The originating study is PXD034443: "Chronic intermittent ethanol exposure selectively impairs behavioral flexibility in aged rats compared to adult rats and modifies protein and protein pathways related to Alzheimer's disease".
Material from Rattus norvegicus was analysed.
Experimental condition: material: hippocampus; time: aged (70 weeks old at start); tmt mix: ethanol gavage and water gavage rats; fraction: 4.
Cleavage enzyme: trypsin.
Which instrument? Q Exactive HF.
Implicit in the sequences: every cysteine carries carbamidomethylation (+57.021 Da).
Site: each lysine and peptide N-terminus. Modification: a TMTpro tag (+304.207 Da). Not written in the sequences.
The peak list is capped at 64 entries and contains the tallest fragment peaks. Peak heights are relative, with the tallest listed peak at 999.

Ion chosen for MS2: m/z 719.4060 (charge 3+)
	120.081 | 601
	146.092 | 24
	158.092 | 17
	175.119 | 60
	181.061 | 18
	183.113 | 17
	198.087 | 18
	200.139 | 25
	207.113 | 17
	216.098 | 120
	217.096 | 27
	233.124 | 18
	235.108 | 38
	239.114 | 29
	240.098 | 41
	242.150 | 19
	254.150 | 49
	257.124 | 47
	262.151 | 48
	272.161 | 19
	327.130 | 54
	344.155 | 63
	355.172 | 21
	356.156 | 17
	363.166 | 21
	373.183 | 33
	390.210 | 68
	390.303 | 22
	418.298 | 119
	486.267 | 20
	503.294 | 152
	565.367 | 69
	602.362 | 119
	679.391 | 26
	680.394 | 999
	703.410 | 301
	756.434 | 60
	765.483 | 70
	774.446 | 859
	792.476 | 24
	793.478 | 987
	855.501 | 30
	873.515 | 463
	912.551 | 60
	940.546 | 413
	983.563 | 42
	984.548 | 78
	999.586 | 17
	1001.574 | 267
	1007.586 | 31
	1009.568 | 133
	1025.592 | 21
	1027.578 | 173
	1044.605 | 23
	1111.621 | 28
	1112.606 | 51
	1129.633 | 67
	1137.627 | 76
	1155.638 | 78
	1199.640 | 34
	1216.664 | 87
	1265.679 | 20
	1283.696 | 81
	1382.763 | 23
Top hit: LFDIFSQQVATVIQSR, firm
Modifications: only the fixed ones | Chemical formula: C92[13C]7H159N23[15N]2O28 | Monoisotopic mass: 2155.1962 Da | Precursor error: -0.0 ppm | Bond coverage: 15 of 15 | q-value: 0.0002 | Source protein: Vacuolar protein sorting-associated protein 35 (Vps35, A0A8I6AI89) | Protein's organism: Rattus norvegicus | Measured neutral mass: 2155.196 Da | Order not fixed by the main ion series: none
Peaks accounted for:
y1+ 175.119
y2+ 262.151
y3+ 390.210
y4+ 503.294
y5+ 602.362
y6+ 703.410
y7+ 774.446
y8+ 873.515
y9+ 1001.574
y10+ 1129.633
y11+ 1216.664
b1+ 418.298
b2+ 565.367
b3+ 680.394
b4+ 793.478
b5+ 940.546
b6+ 1027.578
b7+ 1155.638
b8+ 1283.696
b9+ 1382.763
y1-NH3+ 158.092
y3-NH3+ 373.183
y4-NH3+ 486.267
y7-H2O+ 756.434
y8-H2O+ 855.501
y9-H2O+ 983.563
y9-NH3+ 984.548
y10-H2O+ 1111.621
y10-NH3+ 1112.606
y11-NH3+ 1199.640
b6-H2O+ 1009.568
b7-H2O+ 1137.627
b8-H2O+ 1265.679
a1+ 390.303
a4+ 765.483
a5+ 912.551
a6+ 999.586
int SQ-H2O 198.087
int FS-CO 207.113
int SQ 216.098
int FS-H2O 217.096
int FS 235.108
int IQ 242.150
int VAT-H2O 254.150
int QQ 257.124
int VAT 272.161
int SQQ 344.155
int FSQ 363.166
imm F 120.081